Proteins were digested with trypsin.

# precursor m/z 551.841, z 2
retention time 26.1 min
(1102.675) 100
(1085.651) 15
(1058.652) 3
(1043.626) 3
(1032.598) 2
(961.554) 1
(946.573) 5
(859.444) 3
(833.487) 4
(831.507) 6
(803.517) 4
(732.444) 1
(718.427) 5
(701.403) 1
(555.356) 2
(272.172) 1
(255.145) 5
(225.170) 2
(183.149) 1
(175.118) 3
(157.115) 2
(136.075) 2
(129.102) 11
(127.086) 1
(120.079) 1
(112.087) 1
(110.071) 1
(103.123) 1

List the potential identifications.
RITALYLPR (prob. 99%)

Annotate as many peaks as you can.
R-NH3 immonium	112.087
Y immonium	136.075
y1	175.118
y2-NH3	255.145
y2	272.172
b5	555.356
b6-NH3	701.403
b6	718.427
y6	732.444
a7	803.517
b7	831.507
y7	833.487
y8	946.573
parent	1102.675